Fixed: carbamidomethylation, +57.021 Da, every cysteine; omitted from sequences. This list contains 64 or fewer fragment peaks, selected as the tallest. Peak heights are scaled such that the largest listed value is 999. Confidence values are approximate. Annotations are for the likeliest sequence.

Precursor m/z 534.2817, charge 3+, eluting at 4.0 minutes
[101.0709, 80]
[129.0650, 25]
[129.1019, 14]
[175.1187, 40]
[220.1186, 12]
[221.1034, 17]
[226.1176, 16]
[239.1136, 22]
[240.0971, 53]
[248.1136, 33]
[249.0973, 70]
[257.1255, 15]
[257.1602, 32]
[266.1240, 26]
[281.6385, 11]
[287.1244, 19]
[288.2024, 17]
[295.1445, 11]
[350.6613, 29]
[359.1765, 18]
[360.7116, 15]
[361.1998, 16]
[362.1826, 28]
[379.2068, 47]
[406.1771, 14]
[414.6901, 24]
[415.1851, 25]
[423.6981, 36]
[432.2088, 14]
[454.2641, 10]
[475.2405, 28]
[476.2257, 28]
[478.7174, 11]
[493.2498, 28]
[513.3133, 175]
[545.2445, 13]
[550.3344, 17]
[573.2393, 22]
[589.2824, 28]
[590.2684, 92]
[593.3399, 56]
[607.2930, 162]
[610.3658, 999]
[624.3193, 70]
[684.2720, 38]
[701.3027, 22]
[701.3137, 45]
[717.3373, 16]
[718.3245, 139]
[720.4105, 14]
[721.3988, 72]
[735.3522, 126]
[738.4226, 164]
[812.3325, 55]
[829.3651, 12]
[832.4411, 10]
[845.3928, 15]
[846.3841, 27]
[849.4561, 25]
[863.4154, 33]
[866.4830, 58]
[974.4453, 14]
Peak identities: y1+ = 175.1187 | y2+ = 288.2024 | y4+ = 513.3133 | y4++ = 257.1602 | y5+ = 610.3658 | y6+ = 738.4226 | y7+ = 866.4830 | b2+ = 266.1240 | b3+ = 379.2068 | b4+ = 493.2498 | b5+ = 607.2930 | b6+ = 735.3522 | b7+ = 863.4154 | b7++ = 432.2088 | y5-NH3+ = 593.3399 | y6-NH3+ = 721.3988 | y7-NH3+ = 849.4561 | b2-H2O+ = 248.1136 | b2-NH3+ = 249.0973 | b3-H2O+ = 361.1998 | b3-NH3+ = 362.1826 | b4-H2O+ = 475.2405 | b4-NH3+ = 476.2257 | b5-H2O+ = 589.2824 | b5-NH3+ = 590.2684 | b5-H2O++ = 295.1445 | b6-H2O+ = 717.3373 | b6-NH3+ = 718.3245 | b6-H2O++ = 359.1765 | b7-H2O+ = 845.3928 | b7-NH3+ = 846.3841 | b7-NH3++ = 423.6981 | b8-NH3+ = 974.4453 | a1+ = 101.0709 | QP internal = 226.1176 | QQ internal = 257.1255
Peptide matches: {"QHINNQQQPPQLR": "high"}
Modified residues: none | Stretches of unproven order: Q1-H2, P10-Q11

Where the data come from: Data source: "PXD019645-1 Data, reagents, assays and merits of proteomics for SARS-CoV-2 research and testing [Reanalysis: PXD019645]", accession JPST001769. Proteolysis was carried out with trypsin. The data come from Orbitrap Fusion Lumos.